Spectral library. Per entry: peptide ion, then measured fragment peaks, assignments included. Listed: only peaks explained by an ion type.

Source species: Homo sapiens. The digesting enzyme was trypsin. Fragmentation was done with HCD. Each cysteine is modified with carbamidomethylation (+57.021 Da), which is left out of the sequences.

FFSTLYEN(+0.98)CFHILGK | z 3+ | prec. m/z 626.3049
(102.055, 1) [imm. E]
(110.072, 6) [imm. H]
(120.081, 100) [imm. F]
(129.102, 6) [y1-H2O]
(130.087, 3) [y1-NH3]
(136.076, 14) [imm. Y]
(147.113, 4) [y1]
(161.092, 3) [int. ST-CO]
(171.077, 2) [int. ST-H2O]
(187.145, 4) [int. TL-CO]
(189.088, 3) [int. ST]
(197.128, 1) [int. TL-H2O]
(204.134, 10) [y2]
(215.140, 3) [int. TL]
(235.107, 8) [int. FS]
(265.119, 5) [int. YE-CO]
(267.149, 37) [a2]
(284.161, 10) [int. STL-H2O]
(293.113, 4) [int. YE]
(295.144, 8) [b2]
(302.170, 4) [int. STL]
(317.219, 7) [y3]
(430.302, 1) [y4]
(560.193, 2) [int. N(+0.98)CFH]
(567.364, 1) [y5]
(641.298, 4) [y10²⁺]
(641.803, 4) [y10²⁺ M+1]
(714.427, 3) [y6]
(791.883, 1) [y13²⁺]
(792.385, 2) [y13²⁺ M+1]
(874.462, 3) [y7]
(989.487, 13) [y8]
(1100.512, 1) [y9-H2O]
(1118.534, 6) [y9]
(1281.601, 7) [y10]
Estimated probability: 0.99

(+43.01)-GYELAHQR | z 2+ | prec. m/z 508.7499
(101.035, 2) [b1]
(102.055, 7) [imm. E]
(110.071, 13) [imm. H]
(136.076, 100) [imm. Y]
(175.119, 20) [y1]
(209.103, 4) [int. AH]
(215.139, 5) [int. EL-CO]
(236.103, 4) [a2]
(243.134, 2) [int. EL]
(256.140, 7) [y4²⁺]
(264.098, 29) [b2]
(265.118, 6) [int. YE-CO]
(286.151, 6) [y2-NH3]
(293.113, 12) [int. YE]
(303.177, 18) [y2]
(312.682, 8) [y5²⁺]
(322.187, 3) [int. LAH]
(337.162, 2) [int. AHQ]
(365.145, 2) [a3]
(368.199, 10) [y6-H2O²⁺]
(377.204, 4) [y6²⁺]
(393.140, 19) [b3]
(423.210, 6) [y3-NH3]
(440.236, 35) [y3]
(458.735, 4) [y7²⁺]
(494.247, 6) [y4-NH3]
(500.235, 2) [prec-NH3²⁺]
(506.224, 3) [b4]
(511.273, 66) [y4]
(607.331, 5) [y5-NH3]
(624.358, 58) [y5]
(735.390, 10) [y6-H2O]
(736.381, 3) [y6-NH3]
(753.401, 40) [y6]
(916.465, 3) [y7]
Estimated probability: 0.99

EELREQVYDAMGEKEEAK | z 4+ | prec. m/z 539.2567
(101.071, 8) [imm. Q]
(102.056, 42) [a1]
(104.054, 13) [imm. M]
(129.102, 44) [y1-H2O]
(130.087, 26) [y1-NH3]
(136.076, 100) [imm. Y]
(147.113, 46) [y1]
(187.072, 8) [int. DA]
(200.140, 8) [y2-H2O]
(218.150, 33) [y2]
(231.097, 9) [a2]
(241.082, 12) [b2-H2O]
(251.103, 10) [int. YD-CO]
(279.098, 26) [int. YD]
(350.136, 18) [int. YDA]
(354.166, 10) [b3-H2O]
(414.209, 11) [int. REQ]
(461.222, 13) [y8²⁺]
(476.232, 8) [y4]
(496.739, 19) [y9²⁺]
(510.268, 26) [b4-H2O]
(554.253, 29) [y10²⁺]
(604.328, 8) [y5]
(635.784, 40) [y11²⁺]
(639.311, 18) [b5-H2O]
(685.316, 8) [y12²⁺]
(767.369, 55) [b6-H2O]
(790.396, 42) [y7]
(831.391, 8) [b14-NH3²⁺]
(866.439, 16) [b7-H2O]
(867.428, 8) [b7-NH3]
(921.441, 15) [y8]
(992.464, 8) [y9]
(1107.492, 8) [y10]
Estimated probability: 0.99

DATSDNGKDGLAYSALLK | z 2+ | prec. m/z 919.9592
(129.102, 38) [y1-H2O]
(130.086, 19) [y1-NH3]
(136.076, 35) [imm. Y]
(147.113, 51) [y1]
(159.076, 19) [a2]
(187.071, 35) [b2]
(242.186, 11) [y2-H2O]
(260.197, 70) [y2]
(270.108, 16) [b3-H2O]
(272.160, 11) [int. SAL]
(288.118, 34) [b3]
(357.140, 18) [b4-H2O]
(373.280, 44) [y3]
(444.318, 25) [y4]
(472.167, 11) [b5-H2O]
(490.174, 13) [b5]
(531.350, 59) [y5]
(564.748, 9) [b12-NH3²⁺]
(573.256, 15) [b12²⁺]
(654.783, 13) [b13²⁺]
(661.241, 12) [b7]
(675.376, 48) [y13²⁺]
(689.300, 42) [b14-H2O²⁺]
(694.412, 42) [y6]
(698.305, 10) [b14²⁺]
(698.801, 12) [b14²⁺ M+1]
(724.816, 35) [b15-H2O²⁺]
(732.889, 19) [y14²⁺]
(765.448, 52) [y7]
(776.403, 31) [y15²⁺]
(776.903, 35) [y15²⁺ M+1]
(818.414, 9) [y16-NH3²⁺]
(826.925, 54) [y16²⁺]
(862.444, 38) [y17²⁺]
(904.358, 31) [b9]
(910.955, 58) [prec-H2O²⁺]
(911.451, 100) [prec-NH3²⁺]
(935.555, 58) [y9]
(1050.581, 81) [y10]
(1074.471, 18) [b11]
(1145.505, 29) [b12]
(1178.675, 20) [y11]
(1235.699, 36) [y12]
(1308.571, 10) [b13]
(1309.576, 11) [b13 M+1]
(1349.745, 23) [y13]
(1466.632, 17) [b15]
(1551.788, 15) [y15]
(1692.802, 11) [b17]
Estimated probability: 0.99